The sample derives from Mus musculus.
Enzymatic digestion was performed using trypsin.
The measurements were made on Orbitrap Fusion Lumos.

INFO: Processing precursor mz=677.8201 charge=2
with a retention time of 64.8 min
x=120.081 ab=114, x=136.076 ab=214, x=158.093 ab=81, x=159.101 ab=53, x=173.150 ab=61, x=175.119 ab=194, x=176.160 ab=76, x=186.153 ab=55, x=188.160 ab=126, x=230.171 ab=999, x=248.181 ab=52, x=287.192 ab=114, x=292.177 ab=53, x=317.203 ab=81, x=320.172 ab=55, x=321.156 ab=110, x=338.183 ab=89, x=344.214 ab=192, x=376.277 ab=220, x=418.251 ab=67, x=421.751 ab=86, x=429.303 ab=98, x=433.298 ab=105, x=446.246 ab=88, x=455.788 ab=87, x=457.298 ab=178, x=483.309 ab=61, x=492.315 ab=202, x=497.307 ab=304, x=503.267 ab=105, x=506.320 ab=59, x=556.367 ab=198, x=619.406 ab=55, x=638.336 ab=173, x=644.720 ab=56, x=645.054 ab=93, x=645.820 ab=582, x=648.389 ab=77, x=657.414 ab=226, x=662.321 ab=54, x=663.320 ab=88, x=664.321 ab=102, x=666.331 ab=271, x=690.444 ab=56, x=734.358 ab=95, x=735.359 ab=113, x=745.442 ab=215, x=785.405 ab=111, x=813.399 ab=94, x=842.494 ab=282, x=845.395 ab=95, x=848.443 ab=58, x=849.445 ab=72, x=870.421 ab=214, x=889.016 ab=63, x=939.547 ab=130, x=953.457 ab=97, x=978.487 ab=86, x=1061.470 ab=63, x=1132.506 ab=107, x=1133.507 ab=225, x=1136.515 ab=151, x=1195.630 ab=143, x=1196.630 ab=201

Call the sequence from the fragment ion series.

The neutral mass of the precursor (m/z 677.8201, 2+) is 1353.626 Da.

Starting from a proton (1.007), the b series reads from the N-terminus:
b1 317.203: +316.196 = S with the terminal +229.16
b2 446.246: +129.043 = E
b3 503.267: +57.021 = G
b4 666.331: +163.064 = Y
b5 813.399: +147.068 = F
b6 870.421: +57.022 = G
Last b -> MH+ - H2O (whole peptide): 466.20 = a gap (residues unknown)

Putting the steps together: [TMT6plex]-SEGYFG[gap 466.20]. This is not a full sequence.

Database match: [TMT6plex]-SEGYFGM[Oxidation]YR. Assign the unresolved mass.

- M[Oxidation]YR: calculated 466.200, observed 466.20
The whole peptide comes to 1353.623 Da, against 1353.626 measured.

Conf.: 99%
Assignments: 175.12 y1 | 338.18 y2 | 317.20 b1 | 446.25 b2 | 503.27 b3 | 666.33 b4 | 813.40 b5 | 870.42 b6 | 158.09 y1-NH3 | 320.17 y2-H2O | 321.16 y2-NH3 | 845.40 y7-CH4SO | 953.46 b7-CH4SO | 418.25 a2 | 638.34 a4 | 785.41 a5 | 645.82 p-CH4SO 2+ | 120.08 imm F | 136.08 imm Y | 230.17 cleaved tag